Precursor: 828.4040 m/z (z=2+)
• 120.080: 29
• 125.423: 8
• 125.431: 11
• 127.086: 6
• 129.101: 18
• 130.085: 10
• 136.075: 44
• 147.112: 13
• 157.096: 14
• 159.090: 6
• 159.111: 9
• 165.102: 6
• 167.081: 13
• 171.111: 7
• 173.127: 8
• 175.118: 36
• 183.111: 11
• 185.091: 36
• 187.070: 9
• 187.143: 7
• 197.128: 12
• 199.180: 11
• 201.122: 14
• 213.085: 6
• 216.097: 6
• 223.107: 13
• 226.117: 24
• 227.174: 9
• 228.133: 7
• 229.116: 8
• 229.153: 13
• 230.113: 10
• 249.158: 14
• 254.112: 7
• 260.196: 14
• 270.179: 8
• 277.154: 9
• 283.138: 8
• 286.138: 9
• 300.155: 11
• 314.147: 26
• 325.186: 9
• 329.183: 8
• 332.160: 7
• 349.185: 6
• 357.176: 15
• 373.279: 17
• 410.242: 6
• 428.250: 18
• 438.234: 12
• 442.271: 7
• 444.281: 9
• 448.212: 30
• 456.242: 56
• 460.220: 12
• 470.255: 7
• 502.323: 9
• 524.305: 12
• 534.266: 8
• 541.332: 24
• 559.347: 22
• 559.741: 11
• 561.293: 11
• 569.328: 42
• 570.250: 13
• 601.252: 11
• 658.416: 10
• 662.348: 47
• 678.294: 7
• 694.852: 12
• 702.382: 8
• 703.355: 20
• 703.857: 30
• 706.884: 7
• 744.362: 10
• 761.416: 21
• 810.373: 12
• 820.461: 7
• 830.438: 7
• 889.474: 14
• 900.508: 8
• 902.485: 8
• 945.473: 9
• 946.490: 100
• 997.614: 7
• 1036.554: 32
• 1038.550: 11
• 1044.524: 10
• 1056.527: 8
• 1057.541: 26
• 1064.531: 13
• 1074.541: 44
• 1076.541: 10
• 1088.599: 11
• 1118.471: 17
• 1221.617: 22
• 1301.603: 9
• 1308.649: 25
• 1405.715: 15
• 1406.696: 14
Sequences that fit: {"YSPSFQGQVTIS[+27.9949]ADK": 0.85}
Chemical formula: C73H110N18O26
Calculated monoisotopic mass: 1654.7839 Da
Cleavages seen: 11 of 14
Protein's organism: Homo sapiens
Measured neutral mass: 1654.793 Da
Order not fixed by the main ion series: Y1-S2, S12-D14
Fragment annotation: Imm-F 120.080, y1-NH3+ 130.085, Imm-Y 136.075, y1+ 147.112, a2+ 223.107, int. IS[+27.9949]A 300.155, int. QGQ 314.147, int. QVT 329.183, int. QVTI 442.271, y4+ 448.212, int. PSFQ 460.220, y5+ 561.293, y6+ 662.348, y13-NH3++ 694.852, y13++ 703.355, y13++ isotope 703.857, y7+ 761.416, y8+ 889.474, y9+ 946.490, y10-H2O+ 1056.527, y10-NH3+ 1057.541, y10+ 1074.541, y11+ 1221.617, y12+ 1308.649, y13+ 1405.715

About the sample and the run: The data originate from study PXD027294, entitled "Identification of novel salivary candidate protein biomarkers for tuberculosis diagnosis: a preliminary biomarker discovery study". In terms of species, the sample is from Homo sapiens. Conditions of this sample: material: saliva. Protein cleavage by trypsin. Instrument: Q Exactive; fragmentation: HCD.